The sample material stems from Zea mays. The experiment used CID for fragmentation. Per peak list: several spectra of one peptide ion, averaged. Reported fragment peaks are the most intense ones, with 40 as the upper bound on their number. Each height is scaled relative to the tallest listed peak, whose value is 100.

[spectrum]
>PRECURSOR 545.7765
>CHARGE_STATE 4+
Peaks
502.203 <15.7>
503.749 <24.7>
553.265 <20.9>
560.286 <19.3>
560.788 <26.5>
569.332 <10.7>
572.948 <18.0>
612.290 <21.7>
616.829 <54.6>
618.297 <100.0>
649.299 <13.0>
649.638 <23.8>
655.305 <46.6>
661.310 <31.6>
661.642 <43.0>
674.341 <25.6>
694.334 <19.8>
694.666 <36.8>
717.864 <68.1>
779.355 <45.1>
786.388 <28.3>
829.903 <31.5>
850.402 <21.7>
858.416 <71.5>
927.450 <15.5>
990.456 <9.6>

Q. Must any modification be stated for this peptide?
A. No, there is none to report.

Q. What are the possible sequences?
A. {"VVEHGSHSDLLARPEGAYSR": "99%"}

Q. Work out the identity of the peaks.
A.
y9++	503.749
y5	553.265
y10++	560.286
y10++ isotope	560.788
y11++	616.829
y17+++	618.297
y18+++	661.310
y18+++ isotope	661.642
y12++	674.341
y19+++	694.334
y19+++ isotope	694.666
y13++	717.864
y7	779.355
y14++	786.388
y15++	829.903
y16++	858.416

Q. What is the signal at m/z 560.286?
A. mz=560.286; ion=y10++; description=the last 10 residues (LARPEGAYSR), charge 2+

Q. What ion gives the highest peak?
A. The ion at m/z 618.297 is y17+++, corresponding to the last 17 residues (HGSHSDLLARPEGAYSR), charge 3+.

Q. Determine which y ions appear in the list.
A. y5, y7, y9, y10, y11, y12, y13, y14, y15, y16, y17, y18 and y19.